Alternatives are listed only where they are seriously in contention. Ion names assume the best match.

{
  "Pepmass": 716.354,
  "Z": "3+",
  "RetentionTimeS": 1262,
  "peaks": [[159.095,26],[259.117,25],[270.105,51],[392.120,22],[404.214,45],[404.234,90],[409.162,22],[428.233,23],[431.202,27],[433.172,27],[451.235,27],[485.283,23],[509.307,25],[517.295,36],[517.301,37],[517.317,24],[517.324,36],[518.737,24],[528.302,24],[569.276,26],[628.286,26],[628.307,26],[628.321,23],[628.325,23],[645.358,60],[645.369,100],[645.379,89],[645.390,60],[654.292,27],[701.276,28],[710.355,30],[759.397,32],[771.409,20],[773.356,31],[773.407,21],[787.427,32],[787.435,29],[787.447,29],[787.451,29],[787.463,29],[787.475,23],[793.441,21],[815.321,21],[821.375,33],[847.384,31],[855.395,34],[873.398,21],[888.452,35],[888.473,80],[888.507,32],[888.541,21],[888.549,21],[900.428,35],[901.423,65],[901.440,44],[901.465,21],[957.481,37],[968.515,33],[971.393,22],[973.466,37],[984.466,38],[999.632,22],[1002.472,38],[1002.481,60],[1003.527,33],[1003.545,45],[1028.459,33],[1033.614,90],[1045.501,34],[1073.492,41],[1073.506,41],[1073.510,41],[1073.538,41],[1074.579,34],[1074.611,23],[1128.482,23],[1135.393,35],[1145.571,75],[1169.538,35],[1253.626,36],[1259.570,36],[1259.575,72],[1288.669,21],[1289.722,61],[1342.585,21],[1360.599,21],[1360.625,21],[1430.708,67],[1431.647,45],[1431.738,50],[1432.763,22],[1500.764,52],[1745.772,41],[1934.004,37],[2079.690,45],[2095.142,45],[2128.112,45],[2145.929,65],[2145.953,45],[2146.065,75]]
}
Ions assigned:
645.369 → y5
404.234 → y3
888.473 → y8
1145.571 → y11
901.423 → b7
1431.647 → b13
1073.506 → b9
1002.472 → b8
984.466 → b8-H2O
1259.570 → b11
1074.579 → y10
1045.501 → a9
1003.527 → y9
710.355 → precursor-H2O^3
787.447 → y7
159.095 → imm(W)
628.307 → b5
517.317 → y4
1432.763 → y13
1360.625 → b12
1342.585 → b12-H2O
Assignment: NEDLRSWTAADTAAQITQR (almost certain, 99%)
Theoretical neutral mass: 2146.0403 Da | Explained intensity: 24% | Cleavages seen: 12 of 18 | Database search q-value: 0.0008 | Observed mass: 2146.040 Da | Order taken from the database: N1-R5, T17-R19

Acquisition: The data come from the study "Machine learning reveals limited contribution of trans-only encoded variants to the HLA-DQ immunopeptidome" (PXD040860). This one is from Homo sapiens. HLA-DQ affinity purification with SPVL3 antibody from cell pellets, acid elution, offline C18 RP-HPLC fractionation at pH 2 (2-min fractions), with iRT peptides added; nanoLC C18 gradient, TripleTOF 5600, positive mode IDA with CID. Recorded for this sample: run type: fraction series; strain: IHW09031; material: HLA-homozygous B lymphoblastoid cells; medium: RPMI with 15% fetal bovine serum and sodium pyruvate; extract: HLA-DQ-bound peptides (SPVL3 antibody affinity eluate); fraction: RP-HPLC fraction 21. Proteolytic digestion was not part of the sample preparation. Tandem mass spectra were obtained on TripleTOF 5600.